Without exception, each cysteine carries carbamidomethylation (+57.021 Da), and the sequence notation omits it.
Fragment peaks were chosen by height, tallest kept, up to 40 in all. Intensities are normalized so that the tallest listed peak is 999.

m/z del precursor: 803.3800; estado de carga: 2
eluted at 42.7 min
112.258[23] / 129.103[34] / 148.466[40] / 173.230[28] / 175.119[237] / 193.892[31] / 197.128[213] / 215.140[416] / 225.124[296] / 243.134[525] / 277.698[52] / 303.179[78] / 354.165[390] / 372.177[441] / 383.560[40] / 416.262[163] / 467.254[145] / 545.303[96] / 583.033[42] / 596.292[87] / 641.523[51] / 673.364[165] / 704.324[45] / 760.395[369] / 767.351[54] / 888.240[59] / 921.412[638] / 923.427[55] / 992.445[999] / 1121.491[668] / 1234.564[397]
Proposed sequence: ELELEACSQ(deam)ELQR [very high]
Formula: C65H108N18O27S
Theoretical neutral mass: 1604.7352 Da
Intensity explained: 81%
Protein's organism: Homo sapiens
Neutral mass: 1604.745 Da
Interpreted peaks:
175.119: y1+
215.140: a2+
225.124: b2-H2O+
243.134: b2+
303.179: y2+
354.165: b3-H2O+
372.177: b3+
416.262: y3+
467.254: b4-H2O+
545.303: y4+
596.292: b5-H2O+
921.412: y7+
992.445: y8+
1121.491: y9+
1234.564: y10+

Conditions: Sampled organism(s): Homo sapiens. The proteins underwent trypsin digestion. Tandem mass spectra were obtained by HCD.